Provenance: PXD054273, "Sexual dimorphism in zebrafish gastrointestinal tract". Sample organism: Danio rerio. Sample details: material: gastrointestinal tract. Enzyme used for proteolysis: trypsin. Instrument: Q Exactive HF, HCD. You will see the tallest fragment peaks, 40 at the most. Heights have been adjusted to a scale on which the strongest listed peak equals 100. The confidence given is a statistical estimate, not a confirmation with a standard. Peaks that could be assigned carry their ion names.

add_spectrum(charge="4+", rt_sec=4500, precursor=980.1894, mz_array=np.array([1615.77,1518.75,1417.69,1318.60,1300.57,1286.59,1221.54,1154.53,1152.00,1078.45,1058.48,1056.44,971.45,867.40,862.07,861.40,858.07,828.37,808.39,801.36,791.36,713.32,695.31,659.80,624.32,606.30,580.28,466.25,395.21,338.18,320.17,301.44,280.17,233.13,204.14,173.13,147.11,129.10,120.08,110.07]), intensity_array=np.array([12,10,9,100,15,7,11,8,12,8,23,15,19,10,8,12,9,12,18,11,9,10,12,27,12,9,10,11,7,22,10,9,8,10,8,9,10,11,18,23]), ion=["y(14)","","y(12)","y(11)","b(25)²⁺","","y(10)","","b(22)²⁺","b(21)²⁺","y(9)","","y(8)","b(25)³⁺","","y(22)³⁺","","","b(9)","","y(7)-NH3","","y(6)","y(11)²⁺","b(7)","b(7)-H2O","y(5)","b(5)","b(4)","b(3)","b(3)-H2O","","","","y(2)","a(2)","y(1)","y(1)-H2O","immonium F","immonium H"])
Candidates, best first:
  SIHGAGTPSSC(cam)GSHFDANKEDFPTVPYSYLDFNDGK (0.90)
Modifications: carbamidomethylation on C11; Calculated monoisotopic mass: 3916.7275 Da; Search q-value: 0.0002; Source protein: Alpha-amylase (amy2al2, Q6DHR7); Species: Danio rerio; Measured neutral mass: 3916.728 Da